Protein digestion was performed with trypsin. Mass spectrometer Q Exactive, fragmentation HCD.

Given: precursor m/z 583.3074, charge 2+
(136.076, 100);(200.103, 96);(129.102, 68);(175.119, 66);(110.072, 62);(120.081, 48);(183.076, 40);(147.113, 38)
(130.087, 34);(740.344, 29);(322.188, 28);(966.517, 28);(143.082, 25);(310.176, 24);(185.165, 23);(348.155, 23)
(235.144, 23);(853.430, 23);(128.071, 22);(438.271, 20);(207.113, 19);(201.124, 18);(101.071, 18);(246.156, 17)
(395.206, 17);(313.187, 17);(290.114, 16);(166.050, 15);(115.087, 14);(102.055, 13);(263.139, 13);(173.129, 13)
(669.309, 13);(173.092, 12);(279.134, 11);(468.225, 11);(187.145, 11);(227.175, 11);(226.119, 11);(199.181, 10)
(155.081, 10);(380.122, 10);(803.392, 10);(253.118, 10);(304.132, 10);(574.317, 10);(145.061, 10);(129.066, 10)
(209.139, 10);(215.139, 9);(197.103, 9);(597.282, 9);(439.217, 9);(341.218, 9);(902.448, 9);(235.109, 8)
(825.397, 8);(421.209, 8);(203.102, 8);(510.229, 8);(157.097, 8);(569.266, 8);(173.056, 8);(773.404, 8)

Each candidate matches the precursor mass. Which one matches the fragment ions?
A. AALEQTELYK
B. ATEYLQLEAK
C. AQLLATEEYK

C

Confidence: 0.99
Fragment ions: 147.113 -> y1 +K, 310.176 -> y2 +Y, 439.217 -> y3 +E, 669.309 -> y5 +TE, 740.344 -> y6 +A, 853.430 -> y7 +L, 966.517 -> y8 +L, 200.103 -> b2 +AQ, 313.187 -> b3 +L, 129.102 -> y1-H2O, 130.087 -> y1-NH3, 421.209 -> y3-H2O, 183.076 -> b2-NH3, 101.071 -> imm. Q, 102.055 -> imm. E, 136.076 -> imm. Y